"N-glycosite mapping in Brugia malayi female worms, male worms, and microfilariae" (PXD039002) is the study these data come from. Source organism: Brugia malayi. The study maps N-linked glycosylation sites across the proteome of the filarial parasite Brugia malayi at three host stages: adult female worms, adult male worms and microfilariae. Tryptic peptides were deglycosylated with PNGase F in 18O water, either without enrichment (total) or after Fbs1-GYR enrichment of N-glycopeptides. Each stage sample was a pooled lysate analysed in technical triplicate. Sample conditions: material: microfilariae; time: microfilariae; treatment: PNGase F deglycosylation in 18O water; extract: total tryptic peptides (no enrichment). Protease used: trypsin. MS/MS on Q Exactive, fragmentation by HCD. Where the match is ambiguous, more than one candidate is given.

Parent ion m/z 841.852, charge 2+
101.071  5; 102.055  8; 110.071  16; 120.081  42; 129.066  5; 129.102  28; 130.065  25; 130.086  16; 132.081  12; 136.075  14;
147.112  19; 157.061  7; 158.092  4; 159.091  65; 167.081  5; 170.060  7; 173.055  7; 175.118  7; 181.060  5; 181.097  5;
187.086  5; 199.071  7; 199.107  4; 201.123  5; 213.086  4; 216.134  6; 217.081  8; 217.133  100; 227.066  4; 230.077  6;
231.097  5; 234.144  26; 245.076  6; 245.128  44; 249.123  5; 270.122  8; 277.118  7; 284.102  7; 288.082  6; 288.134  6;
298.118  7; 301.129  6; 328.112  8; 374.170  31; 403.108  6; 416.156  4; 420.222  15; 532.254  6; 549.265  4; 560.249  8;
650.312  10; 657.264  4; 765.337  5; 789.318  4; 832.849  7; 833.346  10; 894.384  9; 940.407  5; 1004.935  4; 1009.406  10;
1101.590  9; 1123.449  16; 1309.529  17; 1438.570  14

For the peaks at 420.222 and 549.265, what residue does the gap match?
Gap 129.043: glutamate (E), residue mass 129.043.

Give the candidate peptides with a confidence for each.
1) PFEWNDEDTEWSK, confident, 99%

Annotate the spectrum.
a2 (217.133); immonium W (159.091); b2 (245.128); immonium F (120.081); b3 (374.170); y1-H2O (129.102); y2 (234.144); y1 (147.112); y10 (1309.529); y1-NH3 (130.086); y9 (1123.449); y3 (420.222); y11 (1438.570); y5 (650.312); parent-H2O²⁺ isotope (833.346); y8 (1009.406); y7 (894.384); immonium E (102.055); b4 (560.249); int. DT (217.081); parent-H2O²⁺ (832.849); int. FE (277.118); int. DT-H2O (199.071); int. DE (245.076); a4 (532.254); int. ND (230.077); int. WN (301.129); y2-H2O (216.134); y6 (765.337); int. FE-CO (249.123); int. TE (231.097); int. DE-H2O (227.066); y4 (549.265); int. WND (416.156); int. TE-H2O (213.086); b6 (789.318); b5-NH3 (657.264)

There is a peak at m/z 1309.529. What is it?
At m/z 1309.529: y10, corresponding to the last 10 residues (WNDEDTEWSK), charge 1+.

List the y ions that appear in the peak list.
y1, y2, y3, y4, y5, y6, y7, y8, y9, y10 and y11.